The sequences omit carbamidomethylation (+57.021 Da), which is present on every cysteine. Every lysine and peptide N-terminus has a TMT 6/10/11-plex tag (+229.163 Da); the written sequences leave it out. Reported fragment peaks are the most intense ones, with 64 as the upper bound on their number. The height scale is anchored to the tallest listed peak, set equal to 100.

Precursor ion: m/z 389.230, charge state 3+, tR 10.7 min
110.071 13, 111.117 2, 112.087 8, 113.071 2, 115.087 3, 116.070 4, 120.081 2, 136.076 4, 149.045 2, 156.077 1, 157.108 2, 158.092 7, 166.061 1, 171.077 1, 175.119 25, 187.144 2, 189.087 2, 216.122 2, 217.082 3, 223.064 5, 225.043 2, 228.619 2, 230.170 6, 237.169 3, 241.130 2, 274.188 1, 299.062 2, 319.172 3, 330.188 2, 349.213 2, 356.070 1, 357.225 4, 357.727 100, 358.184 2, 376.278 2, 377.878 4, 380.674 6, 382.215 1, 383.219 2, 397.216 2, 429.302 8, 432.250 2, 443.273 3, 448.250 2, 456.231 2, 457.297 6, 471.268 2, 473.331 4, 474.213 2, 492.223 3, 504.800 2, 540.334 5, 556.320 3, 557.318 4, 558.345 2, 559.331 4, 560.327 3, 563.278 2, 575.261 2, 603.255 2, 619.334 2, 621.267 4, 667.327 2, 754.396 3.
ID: LRPNHSGR
ID confidence: 0.75
Fragment ions: y1 at 175.12, y3 at 319.17, y4 at 456.23, y4++ at 228.62, y6 at 667.33, y1-H2O at 157.11, y1-NH3 at 158.09, immonium H at 110.07, immonium R-NH3 at 112.09, intact tag at 230.17

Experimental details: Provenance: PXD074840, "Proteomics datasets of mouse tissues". The sample originates from Mus musculus. Sample details: strain: C57BL/6N; sex: male and female mixed in TMT set. Protease for the digest: trypsin. Mass spectrometer: Orbitrap Exploris 240. Fragmentation method: HCD.